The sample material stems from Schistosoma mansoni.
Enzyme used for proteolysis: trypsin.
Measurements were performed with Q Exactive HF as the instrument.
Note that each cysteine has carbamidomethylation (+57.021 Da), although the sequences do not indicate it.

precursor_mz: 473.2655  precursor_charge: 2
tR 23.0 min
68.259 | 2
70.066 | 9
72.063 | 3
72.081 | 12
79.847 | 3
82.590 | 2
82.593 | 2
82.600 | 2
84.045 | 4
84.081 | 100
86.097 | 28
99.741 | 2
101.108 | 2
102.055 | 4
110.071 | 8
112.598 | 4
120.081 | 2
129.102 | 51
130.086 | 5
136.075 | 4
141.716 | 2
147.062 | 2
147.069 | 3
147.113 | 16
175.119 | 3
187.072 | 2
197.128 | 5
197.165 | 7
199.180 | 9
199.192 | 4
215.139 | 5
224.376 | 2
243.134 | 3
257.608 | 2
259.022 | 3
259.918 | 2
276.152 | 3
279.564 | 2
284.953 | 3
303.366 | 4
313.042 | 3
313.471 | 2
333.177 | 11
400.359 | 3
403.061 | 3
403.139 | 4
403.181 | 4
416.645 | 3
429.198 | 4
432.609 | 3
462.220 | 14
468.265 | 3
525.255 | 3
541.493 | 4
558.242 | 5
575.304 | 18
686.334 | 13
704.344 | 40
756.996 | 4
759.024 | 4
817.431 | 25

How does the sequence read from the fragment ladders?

Precursor record: m/z 473.2655 | charge 2+ | neutral mass 944.516 Da.

Start at 19.018 (water plus a proton) and follow the y series from the C-terminus:
y1 147.113: +128.095 = K
y2 276.152: +129.039 = E
y3 333.177: +57.025 = G
y4 462.220: +129.043 = E
y5 575.304: +113.084 = L/I
y6 704.344: +129.040 = E
y7 817.431: +113.087 = L/I
Subtracting the last y ion from MH+: 128.09 = K

The assignment is KIELEGEK, and calculation gives its mass as 944.518 Da. Note that the steps do not separate L from I.

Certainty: firm
Assignments: 84.081 [Imm-K-NH3] | 129.102 [y1-H2O] | 704.344 [y6] | 86.097 [Imm-L/I] | 817.431 [y7] | 575.304 [y5] | 147.113 [y1] | 462.220 [y4] | 686.334 [y6-H2O] | 333.177 [y3] | 130.086 [y1-NH3] | 102.055 [Imm-E] | 429.198 [internal ELEG] | 84.045 [Imm-E-H2O] | 276.152 [y2] | 101.108 [a1]